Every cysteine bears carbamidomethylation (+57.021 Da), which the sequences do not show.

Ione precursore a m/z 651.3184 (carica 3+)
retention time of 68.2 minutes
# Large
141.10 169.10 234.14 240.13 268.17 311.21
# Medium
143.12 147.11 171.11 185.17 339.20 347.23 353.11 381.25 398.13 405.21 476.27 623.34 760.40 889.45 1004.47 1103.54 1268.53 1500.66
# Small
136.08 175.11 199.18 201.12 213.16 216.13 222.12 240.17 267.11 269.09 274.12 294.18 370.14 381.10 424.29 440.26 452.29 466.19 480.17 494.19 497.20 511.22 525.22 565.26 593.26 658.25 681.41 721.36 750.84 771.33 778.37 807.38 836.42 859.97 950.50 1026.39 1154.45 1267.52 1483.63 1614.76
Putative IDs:
1. APAVLGN(-17.03)NEVDEHFELSK - less likely, 35%
2. APAVLGNN(-17.03)EVDEHFELSK - less likely, 35%
Same sequence; the site is what is uncertain.
Precursor neutral mass: 1950.933 Da
Identified fragments for the leading candidate: y1 at 147.11; y2 at 234.14; y3 at 347.23; y4 at 476.27; y5 at 623.34; y6 at 760.40; y7 at 889.45; y8 at 1004.47; y9 at 1103.54; y13 at 1500.66; y13 2+ at 750.84; y14 2+ at 807.38; b2 at 169.10; b3 at 240.13; b4 at 339.20; b5 at 452.29; y2-H2O at 216.13; y13-NH3 at 1483.63; b3-H2O at 222.12; a2 at 141.10; a4 at 311.21; internal AV-CO at 143.12; internal AV at 171.11; internal VL-CO at 185.17; internal LS at 201.12; internal VL at 213.16; internal EH at 267.11; internal PAV at 268.17; internal GN(-17.03)N at 269.09; internal PAVL at 381.25; internal GN(-17.03)NE at 398.13

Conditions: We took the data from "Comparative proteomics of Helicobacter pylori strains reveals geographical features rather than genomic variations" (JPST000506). Recorded for this sample: organism: Helicobacter pylori. Digestion: trypsin.